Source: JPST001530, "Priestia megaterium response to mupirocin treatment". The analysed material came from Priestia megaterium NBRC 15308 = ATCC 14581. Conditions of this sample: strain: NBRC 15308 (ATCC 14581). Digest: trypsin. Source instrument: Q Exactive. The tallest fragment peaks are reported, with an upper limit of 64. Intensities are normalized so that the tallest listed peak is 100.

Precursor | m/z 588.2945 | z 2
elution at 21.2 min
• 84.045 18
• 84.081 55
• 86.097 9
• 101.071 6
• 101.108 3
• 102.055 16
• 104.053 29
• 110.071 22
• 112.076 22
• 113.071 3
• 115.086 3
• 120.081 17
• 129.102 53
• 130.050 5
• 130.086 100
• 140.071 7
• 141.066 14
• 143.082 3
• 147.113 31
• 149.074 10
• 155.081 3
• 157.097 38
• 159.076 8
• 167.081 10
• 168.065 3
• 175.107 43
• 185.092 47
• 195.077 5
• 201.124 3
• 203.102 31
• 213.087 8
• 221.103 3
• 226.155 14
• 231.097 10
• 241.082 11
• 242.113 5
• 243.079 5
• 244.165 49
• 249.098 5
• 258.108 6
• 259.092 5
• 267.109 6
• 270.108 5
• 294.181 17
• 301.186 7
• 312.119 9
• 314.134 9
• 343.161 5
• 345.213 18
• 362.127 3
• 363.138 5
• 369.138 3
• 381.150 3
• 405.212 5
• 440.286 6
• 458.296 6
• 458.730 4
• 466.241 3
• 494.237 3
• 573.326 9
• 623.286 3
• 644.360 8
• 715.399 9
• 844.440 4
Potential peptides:
#1 TTEEAADITPK [99%]
Modified residues: none; Molecular formula: C49H82N12O21; Calculated mass: 1174.5717 Da; Error: +2.3 ppm; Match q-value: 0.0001; Taxon: Priestia megaterium; Residues the ladder does not order: none
Ions assigned:
* 130.086 = y1-NH3
* 84.081 = K-NH3 immonium
* 129.102 = y1-H2O
* 244.165 = y2
* 185.092 = b2-H2O
* 175.107 = a2
* 203.102 = b2
* 147.113 = y1
* 345.213 = y3
* 84.045 = E-H2O immonium
* 102.055 = E immonium
* 226.155 = y2-H2O
* 241.082 = internal EE-H2O
* 231.097 = internal TE
* 314.134 = b3-H2O
* 715.399 = y7
* 86.097 = L/I immonium
* 573.326 = y5
* 213.087 = internal TE-H2O
* 644.360 = y6
* 440.286 = y4-H2O
* 458.296 = y4
* 258.108 = internal AAD
* 259.092 = internal EE
* 844.440 = y8
* 115.086 = internal AA-CO
* 101.108 = K immonium
* 143.082 = internal AA